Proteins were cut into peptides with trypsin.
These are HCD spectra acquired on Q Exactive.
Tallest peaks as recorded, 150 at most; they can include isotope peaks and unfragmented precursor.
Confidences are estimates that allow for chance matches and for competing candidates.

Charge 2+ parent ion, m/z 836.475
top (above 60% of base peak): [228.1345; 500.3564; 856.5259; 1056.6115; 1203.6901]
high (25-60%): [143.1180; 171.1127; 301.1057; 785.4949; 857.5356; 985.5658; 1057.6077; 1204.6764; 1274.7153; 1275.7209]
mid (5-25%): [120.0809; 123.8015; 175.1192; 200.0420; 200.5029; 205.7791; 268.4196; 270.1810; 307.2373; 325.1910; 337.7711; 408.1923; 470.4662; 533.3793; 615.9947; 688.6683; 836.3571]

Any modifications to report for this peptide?
None.

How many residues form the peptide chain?
16 amino acid residues.

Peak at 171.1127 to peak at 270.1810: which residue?
Here the gap is 99.0683, a match for valine (V) with its residue mass of 99.0684.

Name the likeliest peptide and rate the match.
1) GIVQAFAEAGIDVIIR | very high, 99%

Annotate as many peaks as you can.
y1 at 175.1192; y4 at 500.3564; y7 at 785.4949; y8 at 856.5259; y9 at 985.5658; y10 at 1056.6115; y11 at 1203.6901; y12 at 1274.7153; b2 at 171.1127; b3 at 270.1810; a2 at 143.1180; internal VQ at 228.1345; immonium F at 120.0809; y8 iso1 at 857.5356; y10 iso1 at 1057.6077; y12 iso1 at 1275.7209

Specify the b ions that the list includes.
b2 and b3.

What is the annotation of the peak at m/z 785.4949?
Assignment for m/z 785.4949: y7, i.e. the last 7 residues (GIDVIIR), charge 1+.

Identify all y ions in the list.
y1, y4, y7, y8, y9, y10, y11 and y12.